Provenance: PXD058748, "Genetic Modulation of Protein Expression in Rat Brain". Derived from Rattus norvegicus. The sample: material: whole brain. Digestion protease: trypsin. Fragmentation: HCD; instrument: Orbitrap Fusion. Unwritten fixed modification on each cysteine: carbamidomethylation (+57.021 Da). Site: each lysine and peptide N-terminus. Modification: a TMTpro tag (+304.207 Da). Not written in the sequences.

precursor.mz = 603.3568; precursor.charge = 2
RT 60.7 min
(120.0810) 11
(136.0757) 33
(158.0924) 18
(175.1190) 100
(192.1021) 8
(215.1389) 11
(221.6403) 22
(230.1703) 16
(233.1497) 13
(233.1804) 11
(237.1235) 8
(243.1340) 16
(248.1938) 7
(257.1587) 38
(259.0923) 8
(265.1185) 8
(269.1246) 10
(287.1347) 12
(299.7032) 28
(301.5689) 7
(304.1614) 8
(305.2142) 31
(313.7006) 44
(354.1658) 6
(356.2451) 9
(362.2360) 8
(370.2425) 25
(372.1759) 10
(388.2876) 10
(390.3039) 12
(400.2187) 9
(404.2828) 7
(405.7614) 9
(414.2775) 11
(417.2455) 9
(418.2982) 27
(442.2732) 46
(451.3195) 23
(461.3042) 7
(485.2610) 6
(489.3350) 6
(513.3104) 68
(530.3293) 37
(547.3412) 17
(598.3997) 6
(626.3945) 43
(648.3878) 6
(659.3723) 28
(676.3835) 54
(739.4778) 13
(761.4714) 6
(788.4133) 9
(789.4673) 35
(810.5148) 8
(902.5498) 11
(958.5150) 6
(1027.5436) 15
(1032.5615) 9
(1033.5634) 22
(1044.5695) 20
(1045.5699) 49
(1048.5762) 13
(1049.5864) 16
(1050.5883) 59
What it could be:
- IEELLER, 0.75
- IEELIER, 0.10
- LEELLER, 0.10
Mass alone cannot separate the I and L versions.
Neutral mass: 1204.699 Da
Fragment matches (top candidate): y1 175.1190 | y2 304.1614 | y3 417.2455 | y4 530.3293 | y5 659.3723 | y6 788.4133 | b1 418.2982 | b2 547.3412 | b3 676.3835 | b4 789.4673 | b5 902.5498 | y1-NH3 158.0924 | y2-NH3 287.1347 | y3-NH3 400.2187 | a1 390.3039 | a3 648.3878 | a4 761.4714 | internal EEL-H2O 354.1658 | internal EEL 372.1759 | internal EELL 485.2610 | intact tag 305.2142